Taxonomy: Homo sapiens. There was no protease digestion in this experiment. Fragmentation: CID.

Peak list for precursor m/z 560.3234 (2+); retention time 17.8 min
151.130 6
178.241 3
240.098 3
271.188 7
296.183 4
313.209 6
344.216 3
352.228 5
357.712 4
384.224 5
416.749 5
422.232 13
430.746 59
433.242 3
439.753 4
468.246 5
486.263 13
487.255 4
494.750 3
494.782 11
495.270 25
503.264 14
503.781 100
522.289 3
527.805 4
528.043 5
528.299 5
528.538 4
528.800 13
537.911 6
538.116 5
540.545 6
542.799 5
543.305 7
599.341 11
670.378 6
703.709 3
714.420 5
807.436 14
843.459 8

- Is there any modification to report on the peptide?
  No modification to report.

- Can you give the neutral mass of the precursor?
  1118.632 Da; that is (m/z − 1.00728) times 2.

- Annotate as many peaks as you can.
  {"y5": 599.341, "y6": 670.378, "y7": 807.436, "b2": 313.209, "b7++": 430.746, "b2-NH3": 296.183, "b3-NH3": 433.242, "b6-NH3": 714.420, "b6-NH3++": 357.712, "b7-NH3": 843.459, "b7-NH3++": 422.232, "b8-NH3++": 486.263, "internal-PIEQ": 468.246}

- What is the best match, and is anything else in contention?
  RRHAPIEQL
Posterior probability: 0.85
Alternatives: RRHAPLEQL, 0.10
I/L variants: identical fragment masses.

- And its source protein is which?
  Protein numb homolog (NUMB, P49757), residues 263 to 271; the same sequence is also encoded elsewhere (other genes: 1).

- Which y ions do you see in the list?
  y5, y6 and y7.

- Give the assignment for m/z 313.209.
  m/z 313.209 represents b2, namely the first 2 residues (RR), charge 1+.